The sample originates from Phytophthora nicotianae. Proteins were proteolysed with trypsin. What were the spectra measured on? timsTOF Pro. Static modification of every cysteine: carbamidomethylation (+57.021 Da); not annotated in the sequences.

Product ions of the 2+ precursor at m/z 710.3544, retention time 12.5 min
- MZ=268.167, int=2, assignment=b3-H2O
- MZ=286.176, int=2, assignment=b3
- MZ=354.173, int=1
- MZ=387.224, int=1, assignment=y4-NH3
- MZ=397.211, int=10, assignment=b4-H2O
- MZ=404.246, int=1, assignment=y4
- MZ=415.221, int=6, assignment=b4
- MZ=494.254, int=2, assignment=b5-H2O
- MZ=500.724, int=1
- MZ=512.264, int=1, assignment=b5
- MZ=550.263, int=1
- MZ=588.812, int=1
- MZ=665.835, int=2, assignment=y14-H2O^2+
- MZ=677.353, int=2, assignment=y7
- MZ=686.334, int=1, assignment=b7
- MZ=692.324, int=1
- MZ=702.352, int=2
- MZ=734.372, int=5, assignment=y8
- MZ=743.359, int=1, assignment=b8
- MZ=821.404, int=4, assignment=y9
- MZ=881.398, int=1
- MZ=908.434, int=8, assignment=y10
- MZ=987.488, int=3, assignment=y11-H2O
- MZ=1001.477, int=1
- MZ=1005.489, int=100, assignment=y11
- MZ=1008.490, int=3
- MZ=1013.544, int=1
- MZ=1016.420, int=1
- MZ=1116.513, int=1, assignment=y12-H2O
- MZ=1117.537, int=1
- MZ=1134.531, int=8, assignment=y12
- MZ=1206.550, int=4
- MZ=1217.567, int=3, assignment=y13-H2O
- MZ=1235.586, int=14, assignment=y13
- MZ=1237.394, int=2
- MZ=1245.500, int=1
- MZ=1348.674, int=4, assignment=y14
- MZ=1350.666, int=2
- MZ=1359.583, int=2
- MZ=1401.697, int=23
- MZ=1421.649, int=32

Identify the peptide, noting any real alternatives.
ALTEPSSGSDAGSIK
ID confidence: 0.99
Competing matches: nothing close

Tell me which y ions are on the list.
y4, y7, y8, y9, y10, y11, y12, y13 and y14.